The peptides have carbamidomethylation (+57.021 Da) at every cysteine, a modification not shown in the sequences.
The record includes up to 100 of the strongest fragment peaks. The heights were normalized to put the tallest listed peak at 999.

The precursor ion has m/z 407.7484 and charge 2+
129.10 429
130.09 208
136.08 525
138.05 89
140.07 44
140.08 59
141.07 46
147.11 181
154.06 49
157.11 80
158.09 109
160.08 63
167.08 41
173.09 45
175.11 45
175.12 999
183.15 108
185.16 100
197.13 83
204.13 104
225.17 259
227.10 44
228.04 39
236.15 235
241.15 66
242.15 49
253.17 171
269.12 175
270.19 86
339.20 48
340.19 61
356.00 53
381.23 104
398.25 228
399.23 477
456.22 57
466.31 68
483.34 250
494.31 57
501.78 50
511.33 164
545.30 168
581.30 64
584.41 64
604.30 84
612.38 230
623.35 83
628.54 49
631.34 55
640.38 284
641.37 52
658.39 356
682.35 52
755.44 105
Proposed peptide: RLGALER, 95%
PTMs: none | Elemental formula: C34H63N13O10 | Error: +0.2 ppm | Matched intensity: 51% | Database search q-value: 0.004 | Order not fixed by the main ion series: G3-A4
Annotation:
175.12 → y1
545.30 → y5
658.39 → y6
270.19 → b2
398.25 → b4
511.33 → b5
640.38 → b6
157.11 → y1-H2O
158.09 → y1-NH3
641.37 → y6-NH3
253.17 → b2-NH3
381.23 → b4-NH3
494.31 → b5-NH3
623.35 → b6-NH3
483.34 → a5
612.38 → a6
399.23 → parent-NH3^2
242.15 → int LGA

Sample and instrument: For digestion, trypsin was used. Measured on Q Exactive Plus (HCD).